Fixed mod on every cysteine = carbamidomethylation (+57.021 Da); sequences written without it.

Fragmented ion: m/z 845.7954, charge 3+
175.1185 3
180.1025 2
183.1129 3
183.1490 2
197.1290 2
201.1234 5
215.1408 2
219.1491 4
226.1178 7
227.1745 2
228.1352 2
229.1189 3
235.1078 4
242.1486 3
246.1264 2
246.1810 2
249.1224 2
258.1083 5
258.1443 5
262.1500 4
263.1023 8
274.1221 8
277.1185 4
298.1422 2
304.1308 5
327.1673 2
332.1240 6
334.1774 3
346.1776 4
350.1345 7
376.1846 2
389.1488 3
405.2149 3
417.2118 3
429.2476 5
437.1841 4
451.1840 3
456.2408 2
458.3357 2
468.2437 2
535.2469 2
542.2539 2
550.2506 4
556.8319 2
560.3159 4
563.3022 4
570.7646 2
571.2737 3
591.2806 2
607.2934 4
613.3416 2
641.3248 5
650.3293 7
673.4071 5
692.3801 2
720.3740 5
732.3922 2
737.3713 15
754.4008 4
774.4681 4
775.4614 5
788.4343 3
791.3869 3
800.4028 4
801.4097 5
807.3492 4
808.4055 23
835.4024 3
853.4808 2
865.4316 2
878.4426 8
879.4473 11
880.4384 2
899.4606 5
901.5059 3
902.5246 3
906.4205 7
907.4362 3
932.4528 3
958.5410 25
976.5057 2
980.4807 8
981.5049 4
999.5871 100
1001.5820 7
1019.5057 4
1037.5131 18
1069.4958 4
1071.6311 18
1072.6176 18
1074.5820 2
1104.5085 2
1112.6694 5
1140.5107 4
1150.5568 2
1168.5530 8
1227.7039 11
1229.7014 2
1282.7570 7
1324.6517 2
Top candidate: SSFEVDAAVYAIGIIPQTSQVLVK, 0.99
Modifications: none | Calculated monoisotopic mass: 2534.3632 Da | Share of listed intensity explained: 31% | Bond coverage: 13 of 23 | Source protein: Apolipoprotein B-100 (apobb.2, A0A8M1RMK1) | Residues: 371-394 | Species: Danio rerio | Order taken from the database: S1-E4, D6-A8, G13-I14, T18-Q20, V21-L22, V23-K24
Assigned peaks: y2 = 246.1810, y4 = 458.3357, y7 = 774.4681, y8 = 902.5246, y9 = 999.5871, y10 = 1112.6694, y10++ = 556.8319, y12 = 1282.7570, b4 = 451.1840, b5 = 550.2506, b8 = 807.3492, b9 = 906.4205, b10 = 1069.4958, b11 = 1140.5107, b3-H2O = 304.1308, internal AAV = 242.1486, internal DAA = 258.1083, internal PQT = 327.1673, internal AVY = 334.1774, internal FEV = 376.1846, internal AAVY = 405.2149, internal PQTSQ = 542.2539, internal PQTSQV = 641.3248

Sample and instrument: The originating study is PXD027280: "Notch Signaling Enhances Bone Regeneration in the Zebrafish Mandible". The biological material was derived from Danio rerio. Recorded for this sample: material: regenerating mandible tissue. Peptides were produced with trypsin as the protease. Tandem mass spectra were obtained on Q Exactive HF. The peak lists were processed by MaxQuant, which moves fragments of known charge to their 1+ m/z.